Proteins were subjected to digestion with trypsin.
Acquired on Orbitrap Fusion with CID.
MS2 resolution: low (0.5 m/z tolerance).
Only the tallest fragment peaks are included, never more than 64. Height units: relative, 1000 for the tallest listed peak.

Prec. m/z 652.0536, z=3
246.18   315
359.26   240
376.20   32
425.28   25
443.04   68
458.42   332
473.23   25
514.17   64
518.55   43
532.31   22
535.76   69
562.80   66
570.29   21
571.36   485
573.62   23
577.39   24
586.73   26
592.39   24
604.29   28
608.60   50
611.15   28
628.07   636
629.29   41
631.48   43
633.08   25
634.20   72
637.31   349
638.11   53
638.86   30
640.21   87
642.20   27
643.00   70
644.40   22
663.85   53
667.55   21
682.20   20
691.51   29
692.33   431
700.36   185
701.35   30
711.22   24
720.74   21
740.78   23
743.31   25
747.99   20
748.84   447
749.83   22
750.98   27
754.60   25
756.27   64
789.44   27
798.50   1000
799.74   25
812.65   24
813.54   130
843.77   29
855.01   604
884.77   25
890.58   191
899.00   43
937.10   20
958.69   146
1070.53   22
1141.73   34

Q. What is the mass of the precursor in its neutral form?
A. The expression (m/z − 1.00728) × 3 evaluates to 1953.139 Da.

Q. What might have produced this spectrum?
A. (tmt)-VVTVPSEEALELVLAR
Match confidence: 99%

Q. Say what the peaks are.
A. 798.50 b13++, 628.07 b10++, 855.01 b14++, 571.36 y5+ or b9++, 748.84 b12++, 692.33 b11++, 458.42 y4+, 246.18 y2+, 359.26 y3+, 890.58 b15++, 700.36 y6+, 813.54 y7+, 443.04 y8++, 663.85 y12++, 1141.73 b9+, 701.35 y6+ M+1, 812.65 b6+, 1070.53 b8+

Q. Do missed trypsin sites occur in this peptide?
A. Missed cleavages: none.

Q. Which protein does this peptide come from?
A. Kinesin family member 7 (PAPYR_1906, A0ABQ8UW36), residues 206 to 221.

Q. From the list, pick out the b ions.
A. b6, b8, b9, b10, b11, b12, b13, b14 and b15.

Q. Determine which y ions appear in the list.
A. y2, y3, y4, y6, y7, y8 and y12.